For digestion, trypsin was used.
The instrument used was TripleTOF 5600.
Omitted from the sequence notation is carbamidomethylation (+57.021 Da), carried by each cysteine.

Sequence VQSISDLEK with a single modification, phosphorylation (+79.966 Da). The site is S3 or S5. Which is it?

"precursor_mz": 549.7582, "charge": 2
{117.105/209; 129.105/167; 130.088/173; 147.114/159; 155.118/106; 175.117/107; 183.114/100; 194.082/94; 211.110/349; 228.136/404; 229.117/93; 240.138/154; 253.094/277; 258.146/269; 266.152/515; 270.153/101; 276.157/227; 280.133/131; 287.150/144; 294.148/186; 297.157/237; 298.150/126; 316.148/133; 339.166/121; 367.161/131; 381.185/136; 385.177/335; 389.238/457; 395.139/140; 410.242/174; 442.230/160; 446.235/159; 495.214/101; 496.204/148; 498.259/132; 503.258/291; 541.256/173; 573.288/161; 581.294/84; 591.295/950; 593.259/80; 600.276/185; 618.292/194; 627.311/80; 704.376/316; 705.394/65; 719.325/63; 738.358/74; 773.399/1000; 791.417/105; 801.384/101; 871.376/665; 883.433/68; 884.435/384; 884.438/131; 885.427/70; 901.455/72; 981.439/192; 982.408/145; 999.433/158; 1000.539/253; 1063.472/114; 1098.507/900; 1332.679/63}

VQS(ph)ISDLEK, with S3 as the site. The evidence from b(3) at 395.139, y(5) at 591.295 and y(6) at 704.376 fits S3 and not S5.

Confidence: 99%
Ions assigned:
147.11,y(1)
276.16,y(2)
389.24,y(3)
591.30,y(5)
704.38,y(6)
871.38,y(7)
999.43,y(8)
228.14,b(2)
395.14,b(3)
130.09,y(1)-NH3
258.15,y(2)-H2O
573.29,y(5)-H2O
287.15,y(5)-H2O^2
773.40,y(7)-H3PO4
901.46,y(8)-H3PO4
981.44,y(8)-H2O
982.41,y(8)-NH3
211.11,b(2)-NH3
297.16,b(3)-H3PO4
410.24,b(4)-H3PO4
1098.51,precursor
229.12,int. DL
316.15,int. ISD